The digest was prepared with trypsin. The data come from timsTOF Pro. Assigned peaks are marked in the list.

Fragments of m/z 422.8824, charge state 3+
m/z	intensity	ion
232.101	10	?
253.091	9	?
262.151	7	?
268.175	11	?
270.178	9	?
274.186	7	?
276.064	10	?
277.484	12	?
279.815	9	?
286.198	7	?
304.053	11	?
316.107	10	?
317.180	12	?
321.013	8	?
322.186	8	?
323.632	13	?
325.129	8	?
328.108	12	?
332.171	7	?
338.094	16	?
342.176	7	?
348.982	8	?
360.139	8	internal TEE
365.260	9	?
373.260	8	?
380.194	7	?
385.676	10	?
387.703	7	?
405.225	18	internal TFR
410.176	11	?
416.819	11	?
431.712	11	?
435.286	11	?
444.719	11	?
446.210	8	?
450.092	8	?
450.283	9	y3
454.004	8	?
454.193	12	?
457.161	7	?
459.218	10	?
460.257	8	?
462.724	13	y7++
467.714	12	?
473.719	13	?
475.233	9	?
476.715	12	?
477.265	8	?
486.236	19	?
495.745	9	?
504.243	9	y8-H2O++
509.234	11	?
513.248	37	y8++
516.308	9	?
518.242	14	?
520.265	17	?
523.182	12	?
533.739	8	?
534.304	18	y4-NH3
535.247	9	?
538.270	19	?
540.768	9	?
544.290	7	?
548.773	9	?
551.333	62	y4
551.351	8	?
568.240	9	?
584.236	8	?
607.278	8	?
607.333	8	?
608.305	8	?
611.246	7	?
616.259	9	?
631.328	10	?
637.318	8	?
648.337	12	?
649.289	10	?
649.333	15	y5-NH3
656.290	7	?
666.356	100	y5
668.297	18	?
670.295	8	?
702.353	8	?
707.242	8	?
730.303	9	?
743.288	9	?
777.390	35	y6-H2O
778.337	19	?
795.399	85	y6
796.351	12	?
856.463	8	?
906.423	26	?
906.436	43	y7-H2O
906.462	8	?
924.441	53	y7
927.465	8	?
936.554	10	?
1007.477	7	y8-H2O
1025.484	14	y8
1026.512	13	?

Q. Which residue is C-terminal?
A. That is lysine (K).

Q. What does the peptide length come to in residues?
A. 11 residues.

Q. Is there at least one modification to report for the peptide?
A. Negative.

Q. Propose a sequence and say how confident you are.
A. GIATEEDTFRK
Assignment confidence: 99%

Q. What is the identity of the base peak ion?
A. It is y5 at m/z 666.356: the last 5 residues (DTFRK), charge 1+.

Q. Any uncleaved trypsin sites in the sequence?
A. Yes, 1; the enzyme did not cut after R10.

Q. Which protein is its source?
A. Hbd, 3-hydroxybutyryl-CoA dehydrogenase (hbd, Q57AT5), residues 156 to 166.